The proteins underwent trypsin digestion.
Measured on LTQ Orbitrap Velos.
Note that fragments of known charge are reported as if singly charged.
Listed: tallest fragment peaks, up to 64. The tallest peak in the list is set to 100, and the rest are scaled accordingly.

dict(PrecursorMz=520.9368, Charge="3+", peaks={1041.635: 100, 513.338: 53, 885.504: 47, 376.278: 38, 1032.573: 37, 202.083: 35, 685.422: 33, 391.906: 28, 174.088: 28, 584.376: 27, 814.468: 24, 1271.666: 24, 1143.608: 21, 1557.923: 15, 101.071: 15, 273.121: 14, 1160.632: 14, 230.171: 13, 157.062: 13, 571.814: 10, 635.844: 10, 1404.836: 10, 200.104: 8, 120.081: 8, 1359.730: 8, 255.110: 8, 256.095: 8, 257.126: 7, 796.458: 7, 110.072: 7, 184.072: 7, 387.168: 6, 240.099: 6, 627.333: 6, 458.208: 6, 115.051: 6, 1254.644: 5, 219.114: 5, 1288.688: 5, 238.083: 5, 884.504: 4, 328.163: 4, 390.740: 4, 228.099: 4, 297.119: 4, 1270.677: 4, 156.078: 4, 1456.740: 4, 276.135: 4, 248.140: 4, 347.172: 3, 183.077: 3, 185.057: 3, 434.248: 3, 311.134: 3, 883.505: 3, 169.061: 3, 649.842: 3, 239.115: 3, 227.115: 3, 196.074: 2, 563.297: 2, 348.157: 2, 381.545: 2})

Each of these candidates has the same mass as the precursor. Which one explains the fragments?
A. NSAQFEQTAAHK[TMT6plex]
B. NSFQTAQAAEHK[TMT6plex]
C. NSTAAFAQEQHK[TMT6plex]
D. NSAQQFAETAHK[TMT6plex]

Chosen: D (NSAQQFAETAHK[TMT6plex]). Matched b and y ion counts: 9 for A, 4 for B, 4 for C and 12 for D.

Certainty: confident
Annotated peaks: 376.278 y1, 513.338 y2, 584.376 y3, 685.422 y4, 814.468 y5, 885.504 y6, 1032.573 y7, 1160.632 y8, 1288.688 y9, 1359.730 y10, 202.083 b2, 273.121 b3, 796.458 y5-H2O, 434.248 y6-H2O++, 1143.608 y8-NH3, 571.814 y8-H2O++, 1270.677 y9-H2O, 1271.666 y9-NH3, 635.844 y9-H2O++, 184.072 b2-H2O, 185.057 b2-NH3, 255.110 b3-H2O, 256.095 b3-NH3, 174.088 a2, 200.104 internal AQ, 219.114 internal FA, 248.140 internal QF-CO, 257.126 internal QQ, 276.135 internal QF, 328.163 internal AQQ, 347.172 internal QFA, 348.157 internal FAE, 101.071 imm(Q), 110.072 imm(H), 120.081 imm(F), 230.171 cleaved tag